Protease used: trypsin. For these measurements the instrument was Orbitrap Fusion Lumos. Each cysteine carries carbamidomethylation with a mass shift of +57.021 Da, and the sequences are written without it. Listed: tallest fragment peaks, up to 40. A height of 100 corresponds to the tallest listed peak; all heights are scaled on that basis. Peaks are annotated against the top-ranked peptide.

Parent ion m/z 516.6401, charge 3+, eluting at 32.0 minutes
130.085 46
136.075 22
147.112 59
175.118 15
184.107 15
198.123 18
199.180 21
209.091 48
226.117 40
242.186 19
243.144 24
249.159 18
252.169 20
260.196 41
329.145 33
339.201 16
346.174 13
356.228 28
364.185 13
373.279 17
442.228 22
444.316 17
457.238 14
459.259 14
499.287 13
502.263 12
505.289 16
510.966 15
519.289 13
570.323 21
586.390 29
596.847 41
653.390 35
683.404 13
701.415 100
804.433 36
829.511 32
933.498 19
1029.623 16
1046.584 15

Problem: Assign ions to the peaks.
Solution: 147.112 y1+ +K | 260.196 y2+ +L | 373.279 y3+ +L | 444.316 y4+ +A | 586.390 y6+ +AA | 701.415 y7+ +D | 829.511 y8+ +K | 1029.623 y10+ +SL | 596.847 y11++ +Y | 653.390 y12++ +L | 243.144 b2+ +NK | 356.228 b3+ +L | 519.289 b4+ +Y | 130.085 y1-NH3+ | 242.186 y2-H2O+ | 683.404 y7-H2O+ | 226.117 b2-NH3+ | 339.201 b3-NH3+ | 502.263 b4-NH3+ | 510.966 p-NH3+++ | 329.145 int(DAAA) | 346.174 int(LYS-H2O) | 364.185 int(LYS) | 136.075 immonium Y

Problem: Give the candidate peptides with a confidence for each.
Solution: NKLYSLKDAAALLK
Certainty: very strong